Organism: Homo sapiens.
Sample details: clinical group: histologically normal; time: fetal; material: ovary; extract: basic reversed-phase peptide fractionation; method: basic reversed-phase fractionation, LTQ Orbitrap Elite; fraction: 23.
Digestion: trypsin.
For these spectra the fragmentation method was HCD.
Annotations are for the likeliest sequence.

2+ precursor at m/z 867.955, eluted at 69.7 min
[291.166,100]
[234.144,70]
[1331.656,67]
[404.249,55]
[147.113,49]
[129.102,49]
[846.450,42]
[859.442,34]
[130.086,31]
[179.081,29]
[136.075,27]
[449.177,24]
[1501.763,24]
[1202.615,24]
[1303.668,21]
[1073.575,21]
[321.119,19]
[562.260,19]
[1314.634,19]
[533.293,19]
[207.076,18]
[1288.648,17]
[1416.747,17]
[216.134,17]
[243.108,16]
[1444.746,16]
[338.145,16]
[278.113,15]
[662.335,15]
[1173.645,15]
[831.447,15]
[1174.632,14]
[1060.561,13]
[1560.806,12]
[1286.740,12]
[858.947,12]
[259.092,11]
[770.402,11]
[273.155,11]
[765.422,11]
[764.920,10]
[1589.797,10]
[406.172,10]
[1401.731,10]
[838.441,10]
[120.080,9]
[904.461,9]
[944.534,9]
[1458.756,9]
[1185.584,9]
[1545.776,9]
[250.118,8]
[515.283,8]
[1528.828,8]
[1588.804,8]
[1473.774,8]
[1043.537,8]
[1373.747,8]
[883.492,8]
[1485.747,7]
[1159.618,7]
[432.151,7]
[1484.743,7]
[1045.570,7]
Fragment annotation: y1 +K at 147.113 | y2 +S at 234.144 | y3 +G at 291.166 | y4 +L at 404.249 | y5 +E at 533.293 | y6 +E at 662.335 | y8 +IE at 904.461 | y9 +R at 1060.561 | y10 +L at 1173.645 | y11 +L at 1286.740 | y13 +NQ at 1528.828 | y13 2+ at 764.920 | b1 +(+43.01)-Y at 207.076 | b2 +N at 321.119 | b3 +Q at 449.177 | b4 +L at 562.260 | b6 +LR at 831.447 | b7 +I at 944.534 | b8 +E at 1073.575 | b9 +E at 1202.615 | b10 +E at 1331.656 | b11 +L at 1444.746 | b12 +G at 1501.763 | b13 +S at 1588.804 | y1-H2O at 129.102 | y1-NH3 at 130.086 | y2-H2O at 216.134 | y3-H2O at 273.155 | y5-H2O at 515.283 | y9-NH3 at 1043.537 | b3-NH3 at 432.151 | b9-NH3 at 1185.584 | b10-NH3 at 1314.634 | b12-NH3 at 1484.743 | a1 at 179.081 | a10 at 1303.668 | a11 at 1416.747 | a12 at 1473.774 | a13 at 1560.806 | parent-H2O 2+ at 858.947 | parent-NH3 2+ at 859.442 | internal NQ at 243.108 | internal EE at 259.092 | imm(Y) at 136.075 | y13 2+ iso1 at 765.422 | b12-NH3 iso1 at 1485.747 | b13 iso1 at 1589.797
Peptide: (+43.01)-YNQLLRIEEELGSK
How sure: secure, 99%
Modifications: carbamylation on the N-terminus
Molecular formula: C75H123N21O26
Share of listed intensity explained: 83%
Backbone bonds with an ion: 13 of 13
Protein: Alpha-enolase (ENO1, P06733)
Position in protein: 407-420
Taxon: Homo sapiens
Observed mass: 1733.895 Da